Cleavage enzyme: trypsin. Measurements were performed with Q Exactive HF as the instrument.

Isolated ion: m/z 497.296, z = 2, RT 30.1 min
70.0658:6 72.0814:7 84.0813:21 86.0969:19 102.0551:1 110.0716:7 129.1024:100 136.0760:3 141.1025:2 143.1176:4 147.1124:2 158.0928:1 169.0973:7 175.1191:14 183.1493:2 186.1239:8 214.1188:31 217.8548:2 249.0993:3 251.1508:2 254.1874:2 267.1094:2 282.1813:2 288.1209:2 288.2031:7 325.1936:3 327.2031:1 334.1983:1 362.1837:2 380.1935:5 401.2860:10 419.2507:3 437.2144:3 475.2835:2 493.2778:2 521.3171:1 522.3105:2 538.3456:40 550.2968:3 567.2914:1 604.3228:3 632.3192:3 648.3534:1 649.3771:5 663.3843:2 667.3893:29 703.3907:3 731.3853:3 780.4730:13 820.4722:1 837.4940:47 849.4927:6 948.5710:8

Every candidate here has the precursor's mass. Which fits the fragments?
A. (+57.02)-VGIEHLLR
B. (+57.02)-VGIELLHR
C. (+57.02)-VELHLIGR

The answer is A, (+57.02)-VGIEHLLR. b and y ions with a match: 11 for A, 9 for B and 4 for C.

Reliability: fairly high
Annotated peaks: 72.08 immonium V; 86.10 immonium L/I; 102.06 immonium E; 110.07 immonium H; 129.10 a1; 158.09 y1-17; 175.12 y1; 186.12 a2; 214.12 b2; 249.10 int. EH-18; 251.15 int. HL; 267.11 int. EH; 288.20 y2; 325.19 y5-18^2+; 327.20 b3; 334.20 y5^2+; 362.18 int. IEH-18; 380.19 int. IEH; 401.29 y3; 419.25 y7^2+; 437.21 int. GIEH; 493.28 int. IEHL; 521.32 y4-17; 538.35 y4; 649.38 y5-18; 667.39 y5; 780.47 y6; 820.47 y7-17; 837.49 y7